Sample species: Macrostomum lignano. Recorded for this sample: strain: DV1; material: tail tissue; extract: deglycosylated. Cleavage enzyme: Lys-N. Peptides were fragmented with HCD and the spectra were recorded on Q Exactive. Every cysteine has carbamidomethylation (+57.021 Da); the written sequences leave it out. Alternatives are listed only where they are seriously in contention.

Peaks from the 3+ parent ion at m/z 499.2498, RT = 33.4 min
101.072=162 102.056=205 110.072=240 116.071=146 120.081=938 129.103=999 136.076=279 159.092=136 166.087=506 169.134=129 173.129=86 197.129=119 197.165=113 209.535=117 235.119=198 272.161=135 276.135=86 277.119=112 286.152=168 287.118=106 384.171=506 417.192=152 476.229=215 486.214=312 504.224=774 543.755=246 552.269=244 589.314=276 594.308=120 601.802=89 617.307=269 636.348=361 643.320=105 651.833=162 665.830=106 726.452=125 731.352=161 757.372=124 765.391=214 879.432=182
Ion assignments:
imm. Q	101.072
imm. E	102.056
imm. F	120.081
y1	166.087
y2-H2O	276.135
y2-NH3	277.119
b2	286.152
b3	417.192
a4	476.229
b4-H2O	486.214
b4	504.224
b9-NH3²⁺	543.755
b9²⁺	552.269
a5	589.314
b10²⁺	601.802
b5	617.307
y5	636.348
b11²⁺	665.830
b6	731.352
y6	765.391
y7	879.432
Call: REMSLNESRVQF (about even, 50%) or REMSINESRVQF (about even, 50%)
Precursor neutral mass: 1494.728 Da